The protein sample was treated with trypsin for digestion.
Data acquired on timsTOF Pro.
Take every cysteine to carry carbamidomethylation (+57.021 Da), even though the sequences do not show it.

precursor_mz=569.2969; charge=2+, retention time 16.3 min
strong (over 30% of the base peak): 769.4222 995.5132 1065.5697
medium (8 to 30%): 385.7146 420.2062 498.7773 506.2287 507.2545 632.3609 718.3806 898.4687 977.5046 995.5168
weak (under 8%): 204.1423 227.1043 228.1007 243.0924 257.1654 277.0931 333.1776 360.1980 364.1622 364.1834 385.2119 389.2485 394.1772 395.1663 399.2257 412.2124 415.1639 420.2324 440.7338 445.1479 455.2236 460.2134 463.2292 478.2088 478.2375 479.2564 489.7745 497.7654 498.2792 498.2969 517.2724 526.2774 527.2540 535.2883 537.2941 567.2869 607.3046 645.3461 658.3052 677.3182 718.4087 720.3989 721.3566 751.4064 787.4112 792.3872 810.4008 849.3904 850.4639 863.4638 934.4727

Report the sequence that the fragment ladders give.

Since the precursor at m/z 569.2969 has charge 2+, its neutral mass is 1136.579 Da.

y series (read from the C-terminus; start 19.018, water plus a proton):
y? 333.1776: +314.1598 = possibly K + W (order not shown)
y? 420.2062: +87.0286 = S
y? 632.3609: +212.1547 = possibly L/I + V (order not shown)
y? 769.4222: +137.0613 = H
y? 898.4687: +129.0465 = E
y? 995.5168: +97.0481 = P
Last y ion to MH+: 142.07 = a mass that would fit A + A

The b series goes from the N-terminus, and its starting value is a proton (1.007):
b? 506.2287: +505.2214 = residues not identified by this step
b? 718.3806: +212.1519 = possibly L/I + V (order not shown)
b? 934.4727: +216.0921 = possibly D + T, or E + S (order not shown)
What is left from the last b ion to MH+ less water: 185.10 = possibly G + K (order not shown)

Between the cleavages of b 934.4727 and y 333.1776, by the precursor mass: 129.06 = E

Together the steps give {142.07}PEH{212.1519}SE{185.10}, with each open stretch written as its mass.

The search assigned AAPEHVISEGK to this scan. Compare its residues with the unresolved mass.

142.07 = AA (calculated 142.074)
212.1519 = VI (calculated 212.152)
185.10 = GK (calculated 185.116)
Peptide mass: 1136.583 Da (calculated).

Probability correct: 0.99
Ions assigned:
| m/z | ion |
|---|---|
| 333.1776 | y(3) |
| 420.2062 | y(4) |
| 632.3609 | y(6) |
| 769.4222 | y(7) |
| 385.2119 | y(7)++ |
| 898.4687 | y(8) |
| 995.5168 | y(9) |
| 506.2287 | b(5) |
| 718.3806 | b(7) |
| 934.4727 | b(9) |
| 751.4064 | y(7)-H2O |
| 440.7338 | y(8)-H2O++ |
| 977.5046 | y(9)-H2O |
| 787.4112 | b(8)-H2O |
| 478.2375 | a(5) |
| 364.1622 | internal-PEH |
| 463.2292 | internal-PEHV |